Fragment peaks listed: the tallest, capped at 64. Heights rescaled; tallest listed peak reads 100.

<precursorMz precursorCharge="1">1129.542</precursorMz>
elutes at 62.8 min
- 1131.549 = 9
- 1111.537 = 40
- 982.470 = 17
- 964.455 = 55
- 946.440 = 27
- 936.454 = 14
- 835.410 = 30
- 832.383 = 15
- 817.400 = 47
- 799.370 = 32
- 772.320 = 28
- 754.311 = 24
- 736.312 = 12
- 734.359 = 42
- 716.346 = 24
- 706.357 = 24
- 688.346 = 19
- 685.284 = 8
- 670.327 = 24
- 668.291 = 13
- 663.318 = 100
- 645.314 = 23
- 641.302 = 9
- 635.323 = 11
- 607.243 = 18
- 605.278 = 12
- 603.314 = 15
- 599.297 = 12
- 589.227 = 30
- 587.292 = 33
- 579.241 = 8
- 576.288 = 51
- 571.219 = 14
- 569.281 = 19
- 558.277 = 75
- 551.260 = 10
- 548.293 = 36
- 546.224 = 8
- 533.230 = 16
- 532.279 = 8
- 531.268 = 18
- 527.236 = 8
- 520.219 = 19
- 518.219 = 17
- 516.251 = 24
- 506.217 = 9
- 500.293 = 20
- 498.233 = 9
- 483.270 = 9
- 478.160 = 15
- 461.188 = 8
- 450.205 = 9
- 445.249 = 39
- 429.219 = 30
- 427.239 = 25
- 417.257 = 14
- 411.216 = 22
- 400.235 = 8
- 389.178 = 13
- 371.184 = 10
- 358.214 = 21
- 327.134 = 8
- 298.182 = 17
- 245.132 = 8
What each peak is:
- 685.284: y6
- 772.320: y7
- 982.470: y9
- 245.132: b2
- 358.214: b3
- 445.249: b4
- 576.288: b5
- 663.318: b6
- 734.359: b7
- 835.410: b8
- 964.455: b9
- 754.311: y7-18
- 558.277: b5-18
- 645.314: b6-18
- 716.346: b7-18
- 817.400: b8-18
- 946.440: b9-18
- 417.257: a4
- 548.293: a5
- 635.323: a6
- 706.357: a7
- 936.454: a9
- 1111.537: precursor-18
- 298.182: internal PIS
- 429.219: internal PISM
- 516.251: internal PISMS
- 587.292: internal PISMSA
Leading candidate: FPISMSATEF 99%
PTMs: none | Matched intensity: 62% | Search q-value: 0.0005 | From protein: Cytochrome P450 1A1 (CYP1A1, P04798) | Residues: 3-12 | Measured neutral mass: 1128.535 Da | Order not fixed by the main ion series: none

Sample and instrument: Species: Homo sapiens. The sample: material: pancreatic islets; clinical group: non-diabetic donor; treatment: none (untreated); extract: HLA class I-bound peptides (W6/32 immunoprecipitation). These are peptides measured without any protease digest. The data come from timsTOF SCP.